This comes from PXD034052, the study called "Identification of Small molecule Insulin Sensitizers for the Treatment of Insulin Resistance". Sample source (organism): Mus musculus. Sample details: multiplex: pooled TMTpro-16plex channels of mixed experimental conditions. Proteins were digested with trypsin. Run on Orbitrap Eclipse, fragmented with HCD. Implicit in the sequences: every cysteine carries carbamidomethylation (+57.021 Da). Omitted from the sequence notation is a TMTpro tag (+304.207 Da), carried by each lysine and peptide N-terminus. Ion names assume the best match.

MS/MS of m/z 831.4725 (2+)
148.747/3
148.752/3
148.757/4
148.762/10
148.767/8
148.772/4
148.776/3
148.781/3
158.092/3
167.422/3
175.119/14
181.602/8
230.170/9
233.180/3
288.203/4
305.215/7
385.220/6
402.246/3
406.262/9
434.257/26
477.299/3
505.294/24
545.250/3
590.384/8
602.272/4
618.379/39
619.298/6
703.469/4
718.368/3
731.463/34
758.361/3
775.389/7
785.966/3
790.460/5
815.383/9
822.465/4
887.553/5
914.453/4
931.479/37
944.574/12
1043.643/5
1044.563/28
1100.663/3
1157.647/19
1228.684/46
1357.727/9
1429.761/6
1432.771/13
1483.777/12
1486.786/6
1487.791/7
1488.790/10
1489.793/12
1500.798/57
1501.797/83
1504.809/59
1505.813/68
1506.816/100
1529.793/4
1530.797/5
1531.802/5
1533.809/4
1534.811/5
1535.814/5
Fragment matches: 1228.684 (y(12)); 618.379 (b(3)); 931.479 (y(9)); 731.463 (b(4)); 1044.563 (y(10)); 434.257 (b(1)); 505.294 (b(2)); 1157.647 (y(11)); 175.119 (y(1)); 944.574 (b(7)); 815.383 (y(8)-NH3); 406.262 (a(1)); 590.384 (a(3)); 775.389 (y(7)); 305.215 (intact tag); 385.220 (y(3)-NH3); 619.298 (y(5)); 887.553 (b(6)); 1043.643 (b(8)); 914.453 (y(9)-NH3); 288.203 (y(2)); 822.465 (precursor-H2O²⁺); 703.469 (a(4)); 602.272 (y(5)-NH3); 402.246 (y(3)); 1100.663 (b(9)); 758.361 (y(7)-NH3); 477.299 (a(2)); 158.092 (y(1)-NH3); 718.368 (y(6)); 545.250 (y(4)-NH3)
Leading candidate: EALIVGGVGCNLR
Confidence in the match: 99%
Close rivals: none in contention
Modifications: only the fixed ones; Monoisotopic mass: 1660.9255 Da; Mass error: +3.0 ppm; Bond coverage: 11 of 12; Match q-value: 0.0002; Taxon: Mus musculus; Order not fixed by the main ion series: V5-G6